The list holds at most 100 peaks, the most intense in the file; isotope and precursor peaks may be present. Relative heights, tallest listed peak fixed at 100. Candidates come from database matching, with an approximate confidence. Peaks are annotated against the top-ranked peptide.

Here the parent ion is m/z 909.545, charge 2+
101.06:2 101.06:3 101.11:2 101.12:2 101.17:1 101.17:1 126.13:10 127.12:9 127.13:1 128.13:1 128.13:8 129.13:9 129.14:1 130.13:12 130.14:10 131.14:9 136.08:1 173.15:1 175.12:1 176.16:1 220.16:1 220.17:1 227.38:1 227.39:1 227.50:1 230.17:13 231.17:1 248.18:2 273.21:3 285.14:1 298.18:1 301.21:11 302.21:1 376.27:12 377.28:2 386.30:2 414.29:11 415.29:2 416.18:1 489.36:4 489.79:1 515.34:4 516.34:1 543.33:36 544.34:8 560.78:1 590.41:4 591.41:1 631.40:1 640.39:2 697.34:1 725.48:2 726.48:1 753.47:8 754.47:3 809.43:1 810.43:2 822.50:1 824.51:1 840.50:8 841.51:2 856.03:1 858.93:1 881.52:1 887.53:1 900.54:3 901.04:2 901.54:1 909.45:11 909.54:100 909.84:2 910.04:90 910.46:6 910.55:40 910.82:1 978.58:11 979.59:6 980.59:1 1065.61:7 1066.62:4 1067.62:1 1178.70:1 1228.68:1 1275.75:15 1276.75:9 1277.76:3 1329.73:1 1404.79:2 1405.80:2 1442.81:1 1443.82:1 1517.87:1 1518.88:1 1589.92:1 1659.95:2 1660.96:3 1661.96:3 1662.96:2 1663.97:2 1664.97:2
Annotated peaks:
* 126.13 = tag reporter
* 127.12 = tag reporter
* 127.13 = tag reporter
* 128.13 = tag reporter
* 128.13 = tag reporter
* 129.13 = tag reporter
* 129.14 = tag reporter
* 130.13 = tag reporter
* 130.14 = tag reporter
* 131.14 = tag reporter
* 136.08 = Imm-Y
* 230.17 = intact tag
* 231.17 = intact tag iso1
* 273.21 = a1
* 298.18 = int(PIS)
* 301.21 = b1
* 302.21 = b1 iso1
* 376.27 = y1
* 377.28 = y1 iso1
* 386.30 = a2
* 414.29 = b2
* 415.29 = b2 iso1
* 489.36 = y2
* 489.79 = y7++
* 515.34 = a3
* 516.34 = a3 iso1
* 543.33 = b3
* 544.34 = b3 iso1
* 590.41 = y3
* 591.41 = y3 iso1
* 640.39 = b4
* 725.48 = a5
* 726.48 = a5 iso1
* 753.47 = b5
* 754.47 = b5 iso1
* 822.50 = b6-H2O
* 824.51 = y5
* 840.50 = b6
* 841.51 = b6 iso1
* 881.52 = y6
* 900.54 = p-H2O++
* 901.04 = p-H2O++ iso1
* 901.54 = p-H2O++ iso2
* 909.54 = p++
* 910.04 = p++ iso1
* 910.55 = p++ iso2
* 978.58 = y7
* 979.59 = y7 iso1
* 980.59 = y7 iso2
* 1065.61 = b9
* 1066.62 = b9 iso1
* 1067.62 = b9 iso2
* 1178.70 = y9
* 1228.68 = b10
* 1275.75 = y10
* 1276.75 = y10 iso1
* 1277.76 = y10 iso2
* 1329.73 = b11
* 1404.79 = y11
* 1405.80 = y11 iso1
* 1442.81 = b12
* 1443.82 = b12 iso1
* 1517.87 = y12
* 1518.88 = y12 iso1
Call: [TMT6plex]-ALEPISPGAYTLK[TMT6plex]
Confidence: 99%
Elemental formula: C79[13C]8H142N16[15N]2O23
Calculated mass: 1817.0704 Da
Matched intensity: 89%
Backbone bonds with an ion: 12 of 12
Observed mass: 1817.075 Da
Residues the ladder does not order: none

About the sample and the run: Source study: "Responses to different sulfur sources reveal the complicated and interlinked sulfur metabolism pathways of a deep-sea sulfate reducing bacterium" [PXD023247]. The sample analysed here came from Oceanidesulfovibrio marinus. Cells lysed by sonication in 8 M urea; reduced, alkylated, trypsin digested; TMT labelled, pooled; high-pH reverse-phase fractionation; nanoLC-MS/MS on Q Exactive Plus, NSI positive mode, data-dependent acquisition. Sample details: run type: fraction series; strain: CS1; material: cells. For digestion, trypsin was used. MS2 spectra: HCD, acquired on Q Exactive Plus.